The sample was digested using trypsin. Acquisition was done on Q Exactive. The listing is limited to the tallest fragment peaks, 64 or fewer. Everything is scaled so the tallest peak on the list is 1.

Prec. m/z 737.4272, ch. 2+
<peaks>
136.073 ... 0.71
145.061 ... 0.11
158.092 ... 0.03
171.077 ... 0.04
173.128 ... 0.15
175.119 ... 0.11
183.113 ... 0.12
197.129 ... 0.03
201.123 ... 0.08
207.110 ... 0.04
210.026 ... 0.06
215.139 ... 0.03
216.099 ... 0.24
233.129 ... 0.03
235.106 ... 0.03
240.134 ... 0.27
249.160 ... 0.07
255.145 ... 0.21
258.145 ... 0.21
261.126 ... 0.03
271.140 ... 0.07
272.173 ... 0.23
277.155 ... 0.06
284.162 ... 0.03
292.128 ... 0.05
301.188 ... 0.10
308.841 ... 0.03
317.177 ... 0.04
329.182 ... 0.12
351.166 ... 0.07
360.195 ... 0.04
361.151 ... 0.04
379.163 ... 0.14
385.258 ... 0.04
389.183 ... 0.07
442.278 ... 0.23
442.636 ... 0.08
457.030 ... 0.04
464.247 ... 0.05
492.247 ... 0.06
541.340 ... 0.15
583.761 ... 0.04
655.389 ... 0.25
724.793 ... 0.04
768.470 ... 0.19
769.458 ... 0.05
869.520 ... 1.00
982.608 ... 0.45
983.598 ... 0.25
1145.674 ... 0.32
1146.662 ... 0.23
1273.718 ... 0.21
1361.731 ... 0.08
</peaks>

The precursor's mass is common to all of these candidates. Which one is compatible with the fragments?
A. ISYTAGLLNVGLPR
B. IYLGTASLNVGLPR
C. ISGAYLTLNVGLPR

The answer is C.

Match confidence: very high
Explained peaks:
145.061,int SG
158.092,y_1-17
173.128,a_2
175.119,y_1
183.113,b_2-18
197.129,int LT-18
201.123,b_2
215.139,int LT
216.099,int SGA
235.106,int AY
240.134,b_3-18
249.160,int YL-28
255.145,y_2-17
258.145,b_3
271.140,int NVG
272.173,y_2
277.155,int YL
292.128,int GAY
301.188,a_4
329.182,b_4
379.163,int SGAY
385.258,y_3
442.278,y_4
464.247,a_5
492.247,b_5
541.340,y_5
655.389,y_6
768.470,y_7
869.520,y_8
982.608,y_9
1145.674,y_10
1273.718,y_12